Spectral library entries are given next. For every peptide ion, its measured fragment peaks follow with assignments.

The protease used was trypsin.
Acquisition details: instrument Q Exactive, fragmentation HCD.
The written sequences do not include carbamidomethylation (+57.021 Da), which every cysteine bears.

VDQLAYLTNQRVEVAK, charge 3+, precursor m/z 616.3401
260.139;10000 943.520;8564(y8) 129.102;6206(y1-H2O) 129.066;5435 136.076;5430(immonium Y) 132.081;4744 598.304;4666 1044.572;4272(y9) 147.113;4214(y1) 288.134;4170
130.086;4097(y1-NH3) 187.086;3738 431.260;3530 175.119;3528 244.093;3503 218.149;3264(y2) 169.097;2913 696.387;2913(y12 2+) 660.864;2908(y11 2+) 343.161;2854(b3)
159.091;2771 360.224;2595 215.102;2593(b2) 357.176;2251(int. DQL) 187.107;2090(a2) 1157.656;2021(y10) 207.113;1984 221.128;1979 530.327;1979 130.065;1755
1320.739;1755(y11) 185.129;1752 886.501;1750 584.304;1705 556.340;1610 200.139;1597(y2-H2O) 1045.590;1567 133.061;1537 579.335;1517(y10 2+) 235.108;1434
ID confidence: 99%

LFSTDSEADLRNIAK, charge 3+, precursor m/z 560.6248
120.081;10000(immonium F) 233.165;4001(a2) 129.102;3118(y1-H2O) 147.113;2089(y1) 714.463;1787(y6) 130.086;1494(y1-NH3) 136.076;1163 710.354;1060(y13 2+) 227.175;906 900.528;895(y8)
161.092;878(int. ST-CO) 189.087;863(int. ST) 558.805;807(y10 2+) 175.119;787 1231.620;781(y11) 218.150;764(y2) 171.077;763(int. ST-H2O) 201.124;751(y2-NH3) 829.499;720(y7) 261.160;702(b2)
1116.606;699(y10) 1029.562;685(y9) 199.181;676 429.247;636 116.071;634 286.102;624(int. STD-H2O) 143.118;603 682.398;600 755.441;569 173.128;553
217.080;530(int. TD) 207.114;507(int. FS-CO) 235.107;504(int. FS) 304.113;476(int. STD) 143.082;474 1089.477;463 187.144;450 215.138;440 970.500;435 648.378;408
ID confidence: 99%

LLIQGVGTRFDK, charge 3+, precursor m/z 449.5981
199.180;10000(a2) 322.187;8476 879.465;6554(y8) 495.755;4818(y9-NH3 2+) 723.377;4766(y6) 129.102;3660(y1-H2O) 432.183;3500 104.053;3268 131.118;2812 175.118;2662
160.079;2459 495.260;2335(y9-H2O 2+) 120.081;2234(immonium F) 227.174;2166(b2) 406.204;2104 437.213;2044 101.071;1912(immonium Q) 136.076;1771 242.149;1693(int. IQ) 431.215;1608
205.100;1464 130.086;1460(y1-NH3) 187.144;1415 822.446;1376(y7) 751.374;1368 97.410;1366 844.404;1325 186.087;1306(int. QG) 299.171;1304(int. IQG) 1007.529;1287(y9)
862.427;1260 733.356;1171 665.334;1157 363.025;1106 147.113;1050(y1) 861.429;1040 577.270;1035 990.497;1031(y9-NH3) 440.235;1008(y8 2+) 766.370;950
ID confidence: 99%

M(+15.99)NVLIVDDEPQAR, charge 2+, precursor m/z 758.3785
361.154;10000(b3) 262.086;5522(b2) 929.433;5493(y8) 1042.512;4597(y9) 1155.602;4062(y10) 600.312;4001(y5) 129.102;3411 471.266;3174(y4) 136.076;3162 297.156;2578(b3-CH4SO)
715.334;2369(y6) 1156.586;2014 830.362;2000(y7) 110.071;1631 454.237;1410(y4-NH3) 175.120;1202(y1) 198.088;1090(b2-CH4SO) 474.239;1036(b4) 147.112;1017 817.338;1010
217.063;908 844.646;897 181.060;787 120.081;784 245.058;767(b2-NH3) 836.636;715 146.231;701 1019.924;685 162.054;656 148.681;629
115.087;627 213.015;607 520.625;605 219.957;604 104.881;562 105.292;534
ID confidence: 99%

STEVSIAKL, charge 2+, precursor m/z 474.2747
129.102;10000 86.097;9395(immonium L/I) 171.077;5244(b2-H2O) 161.092;5127(a2) 116.071;5083 200.140;5020(int. AK) 143.082;4353 260.197;4016(y2) 189.087;3357(b2) 300.119;3357(b3-H2O)
102.055;3225(immonium E) 201.124;3223(int. SI) 331.234;3030(y3) 531.350;2129(y5) 84.081;1605(immonium K-NH3) 298.140;1324(int. EVS-H2O) 98.061;1242 84.045;1168(immonium E-H2O) 183.113;1125(int. SI-H2O) 72.082;1098(immonium V)
630.419;1084(y6) 318.130;1070(b3) 229.118;1024(int. EV) 231.098;1014(int. TE) 101.071;1011 411.224;970 173.129;940(int. SI-CO) 759.461;932(y7) 282.181;895(int. VSI-H2O) 316.151;829(int. EVS)
199.181;826 203.103;790(int. TE-CO) 70.066;728 132.102;690(y1) 837.440;675 272.160;630(int. SIA) 444.318;619(y4) 836.437;614 300.190;576(int. VSI) 371.230;541(y7-H2O 2+)
ID confidence: 99%

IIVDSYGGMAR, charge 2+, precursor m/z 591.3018
86.097;10000(immonium L/I) 199.180;5220(a2) 955.429;3494(y9) 741.334;2871(y7) 175.119;2455(y1) 856.360;2206(y8) 227.175;2108(b2) 136.076;1493(immonium Y) 345.224;1412 246.156;1293(y2)
491.240;1242(y5) 120.081;1108 244.165;833 110.071;688 644.301;686 159.092;667 84.045;597 219.080;584 265.118;562 654.300;551(y6)
1068.497;540 129.102;536 702.387;509 815.466;476 366.146;476 581.773;458 573.333;456 191.085;451 158.092;439(y1-NH3) 185.164;439
84.081;428 183.113;425 422.161;417 101.071;416 147.113;408 962.531;362 173.128;359 127.087;356 888.486;354 168.077;350
ID confidence: 99%